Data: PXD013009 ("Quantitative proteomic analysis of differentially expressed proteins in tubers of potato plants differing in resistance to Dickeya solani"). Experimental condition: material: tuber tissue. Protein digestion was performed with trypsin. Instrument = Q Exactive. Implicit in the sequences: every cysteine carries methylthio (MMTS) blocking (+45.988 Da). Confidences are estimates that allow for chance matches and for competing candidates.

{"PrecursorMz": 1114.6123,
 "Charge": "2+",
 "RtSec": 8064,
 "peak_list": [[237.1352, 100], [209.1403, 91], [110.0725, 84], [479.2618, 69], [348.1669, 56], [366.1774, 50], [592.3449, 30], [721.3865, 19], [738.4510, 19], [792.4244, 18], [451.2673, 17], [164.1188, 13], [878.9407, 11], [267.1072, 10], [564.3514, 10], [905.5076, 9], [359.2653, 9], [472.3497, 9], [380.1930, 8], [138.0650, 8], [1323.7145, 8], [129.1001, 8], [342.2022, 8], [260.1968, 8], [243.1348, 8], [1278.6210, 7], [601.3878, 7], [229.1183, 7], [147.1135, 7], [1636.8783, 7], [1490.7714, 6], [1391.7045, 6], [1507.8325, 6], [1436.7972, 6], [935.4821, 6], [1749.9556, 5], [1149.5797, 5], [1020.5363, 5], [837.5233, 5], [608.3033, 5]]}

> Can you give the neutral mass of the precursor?
Applying (m/z − 1.00728) × 2 yields 2227.210 Da.

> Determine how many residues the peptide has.
The peptide has 19 residues.

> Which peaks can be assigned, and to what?
147.1135 → y1
260.1968 → y2
359.2653 → y3
472.3497 → y4
601.3878 → y5
738.4510 → y6
837.5233 → y7
1323.7145 → y11
1436.7972 → y12
1507.8325 → y13
1636.8783 → y14
1749.9556 → y15
237.1352 → b2
366.1774 → b3
479.2618 → b4
592.3449 → b5
721.3865 → b6
792.4244 → b7
905.5076 → b8
1020.5363 → b9
1149.5797 → b10
1278.6210 → b11
1391.7045 → b12
1490.7714 → b13
878.9407 → b15 2+
935.4821 → b16 2+
348.1669 → b3-H2O
209.1403 → a2
451.2673 → a4
564.3514 → a5
229.1183 → int(VE)
243.1348 → int(EI)
267.1072 → int(HE)
342.2022 → int(VEI)
380.1930 → int(HEI)
110.0725 → immonium H

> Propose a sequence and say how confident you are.
HVEIIEAIDEELVHEIVLK (99%)

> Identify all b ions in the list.
b2, b3, b4, b5, b6, b7, b8, b9, b10, b11, b12, b13, b15 and b16.

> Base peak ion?
m/z 237.1352 = b2; the first 2 residues (HV), charge 1+.

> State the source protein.
Alpha-1,4 glucan phosphorylase L-1 isozyme, chloroplastic/amyloplastic (P04045), residues 448 to 466 (shared; other genes: 1).

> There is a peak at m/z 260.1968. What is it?
The peak at m/z 260.1968 comes from y2, that is, the last 2 residues (LK), charge 1+.